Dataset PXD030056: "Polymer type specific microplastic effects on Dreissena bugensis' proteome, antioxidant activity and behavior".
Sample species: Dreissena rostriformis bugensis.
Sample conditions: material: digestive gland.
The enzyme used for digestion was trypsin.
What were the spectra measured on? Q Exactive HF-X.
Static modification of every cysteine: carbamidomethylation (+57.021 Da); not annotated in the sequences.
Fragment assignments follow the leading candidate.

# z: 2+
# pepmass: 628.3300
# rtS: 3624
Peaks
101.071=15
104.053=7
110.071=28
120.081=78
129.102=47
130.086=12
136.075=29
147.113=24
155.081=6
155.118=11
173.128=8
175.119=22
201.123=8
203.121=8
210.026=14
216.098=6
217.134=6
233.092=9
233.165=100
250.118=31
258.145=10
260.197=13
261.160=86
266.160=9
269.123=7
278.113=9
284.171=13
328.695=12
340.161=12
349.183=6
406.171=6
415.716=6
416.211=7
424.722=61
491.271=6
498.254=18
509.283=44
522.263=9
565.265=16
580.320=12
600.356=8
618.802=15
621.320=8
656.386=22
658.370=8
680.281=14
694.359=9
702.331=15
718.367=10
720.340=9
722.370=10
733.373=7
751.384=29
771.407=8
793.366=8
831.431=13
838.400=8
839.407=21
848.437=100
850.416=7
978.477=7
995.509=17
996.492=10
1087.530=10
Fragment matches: 101.071 Imm-Q; 110.071 Imm-H; 120.081 Imm-F; 129.102 y1-H2O; 130.086 y1-NH3; 147.113 y1; 155.081 internal PG; 233.165 a2; 261.160 b2; 266.160 y2-H2O; 269.123 internal PGN; 284.171 y2; 340.161 internal PGNA; 416.211 y8-NH3^2; 424.722 y8^2; 491.271 y4-H2O; 498.254 y9^2; 509.283 y4; 580.320 y5; 694.359 y6; 751.384 y7; 848.437 y8; 978.477 y9-NH3; 995.509 y9
First choice: IFFPGNAPQHK (confidence 99%)
Elemental formula: C60H86N16O14
Calculated monoisotopic mass: 1254.6509 Da
Error: -4.4 ppm
Bond coverage: 8 of 10
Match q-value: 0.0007
From protein: Microtubule-associated protein futsch (DPMN_103399, A0A9D4H9P8)
Position in protein: 413-423
Observed mass: 1254.645 Da
Order not fixed by the main ion series: I1-F2, P8-Q9